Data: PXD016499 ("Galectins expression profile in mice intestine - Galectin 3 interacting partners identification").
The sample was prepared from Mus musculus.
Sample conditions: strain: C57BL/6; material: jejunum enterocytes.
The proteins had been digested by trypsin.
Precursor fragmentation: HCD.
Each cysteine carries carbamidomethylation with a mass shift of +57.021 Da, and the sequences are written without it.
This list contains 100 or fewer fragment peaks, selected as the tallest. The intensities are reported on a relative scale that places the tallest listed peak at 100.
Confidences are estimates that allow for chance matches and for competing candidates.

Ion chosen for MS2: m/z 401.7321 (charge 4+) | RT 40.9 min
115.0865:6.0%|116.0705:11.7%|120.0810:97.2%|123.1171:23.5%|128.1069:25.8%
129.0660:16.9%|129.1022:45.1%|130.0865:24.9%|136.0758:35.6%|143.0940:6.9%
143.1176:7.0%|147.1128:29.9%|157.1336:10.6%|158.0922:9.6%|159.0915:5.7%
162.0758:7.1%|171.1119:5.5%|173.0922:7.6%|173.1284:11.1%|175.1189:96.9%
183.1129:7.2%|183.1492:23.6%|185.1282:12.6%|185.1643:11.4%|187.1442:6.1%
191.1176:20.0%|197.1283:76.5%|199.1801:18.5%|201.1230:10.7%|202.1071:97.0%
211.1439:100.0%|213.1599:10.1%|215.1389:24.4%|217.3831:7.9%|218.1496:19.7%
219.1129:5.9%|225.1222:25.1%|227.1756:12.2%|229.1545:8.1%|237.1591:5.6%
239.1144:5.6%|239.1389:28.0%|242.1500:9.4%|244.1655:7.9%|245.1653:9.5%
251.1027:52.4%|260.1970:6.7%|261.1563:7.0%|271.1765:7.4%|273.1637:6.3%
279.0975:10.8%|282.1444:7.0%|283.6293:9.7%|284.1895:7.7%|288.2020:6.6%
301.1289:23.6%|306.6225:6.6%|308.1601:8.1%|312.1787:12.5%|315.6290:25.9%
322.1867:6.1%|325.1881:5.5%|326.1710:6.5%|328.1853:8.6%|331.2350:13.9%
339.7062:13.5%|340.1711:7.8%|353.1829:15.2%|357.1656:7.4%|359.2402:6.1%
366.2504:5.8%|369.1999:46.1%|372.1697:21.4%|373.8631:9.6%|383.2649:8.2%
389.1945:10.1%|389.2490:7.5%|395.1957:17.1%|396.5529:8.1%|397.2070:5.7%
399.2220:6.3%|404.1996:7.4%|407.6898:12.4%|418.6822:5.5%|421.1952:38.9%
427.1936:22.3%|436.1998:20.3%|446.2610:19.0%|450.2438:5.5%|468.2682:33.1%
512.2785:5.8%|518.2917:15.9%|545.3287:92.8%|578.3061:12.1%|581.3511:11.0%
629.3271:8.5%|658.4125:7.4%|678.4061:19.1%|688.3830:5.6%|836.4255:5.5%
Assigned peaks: 175.1189 = y1+, 312.1787 = y2+, 369.1999 = y3+, 468.2682 = y4+, 581.3511 = y5+, 678.4061 = y6+, 339.7062 = y6++, 279.0975 = b2+, 158.0922 = y1-NH3+, 251.1027 = a2+, 136.0758 = immonium Y
What it could be: {"DYVVKHALPLVGHR": 0.99}
PTMs: none; Calculated mass: 1602.8994 Da; Error: -0.1 ppm; Bond coverage: 7 of 13; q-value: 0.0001; Protein match: Protein disulfide-isomerase A4 (Pdia4, P08003); Position in protein: 380-393; Taxon: Mus musculus; Measured neutral mass: 1602.899 Da; Stretches of unproven order: D1-Y2, V3-L8